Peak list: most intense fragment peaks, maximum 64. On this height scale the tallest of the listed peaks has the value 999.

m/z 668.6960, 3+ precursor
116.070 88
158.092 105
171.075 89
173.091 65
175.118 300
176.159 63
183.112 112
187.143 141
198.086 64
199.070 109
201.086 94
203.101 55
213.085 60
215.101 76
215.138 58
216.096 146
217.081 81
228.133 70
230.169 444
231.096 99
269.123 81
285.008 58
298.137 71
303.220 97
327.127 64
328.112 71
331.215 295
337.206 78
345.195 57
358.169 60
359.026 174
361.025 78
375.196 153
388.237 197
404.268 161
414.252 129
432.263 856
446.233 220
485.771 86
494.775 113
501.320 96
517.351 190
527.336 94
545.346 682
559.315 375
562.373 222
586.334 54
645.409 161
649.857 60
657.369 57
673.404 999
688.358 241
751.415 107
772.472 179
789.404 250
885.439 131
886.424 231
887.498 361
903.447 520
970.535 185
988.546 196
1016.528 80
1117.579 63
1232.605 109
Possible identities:
#1 (+229.16)-TTLQVDTLNTELAAER (prob. 99%)
Elemental formula: C82[13C]4H147N22[15N]O31; Calculated monoisotopic mass: 2003.0738 Da; Cleavages seen: 14 of 15; Order taken from the database: A14-E15
Annotation:
- y1-NH3, 158.092
- int AE-CO, 173.091
- y1, 175.118
- int TL-CO, 187.143
- int NT-H2O, 198.086
- int DT-H2O, 199.070
- int AE, 201.086
- int TE-CO, 203.101
- int TE-H2O, 213.085
- int VD, 215.101
- int TL, 215.138
- int NT, 216.096
- int DT, 217.081
- int QV, 228.133
- intact tag, 230.169
- int TE, 231.096
- a1, 303.220
- b1, 331.215
- y3-NH3, 358.169
- y3, 375.196
- a2, 404.268
- b2-H2O, 414.252
- b2, 432.263
- y4, 446.233
- a3, 517.351
- b3-H2O, 527.336
- b3, 545.346
- y5, 559.315
- a4, 645.409
- b4, 673.404
- y6, 688.358
- b5, 772.472
- y7, 789.404
- y8-H2O, 885.439
- y8-NH3, 886.424
- b6, 887.498
- y8, 903.447
- b7-H2O, 970.535
- b7, 988.546
- y9, 1016.528
- y10, 1117.579
- y11, 1232.605

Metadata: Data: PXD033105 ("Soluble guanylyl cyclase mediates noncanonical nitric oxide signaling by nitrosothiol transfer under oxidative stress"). The study covers Mus musculus and Rattus norvegicus. Protease used: trypsin. Spectrometer: Q Exactive HF.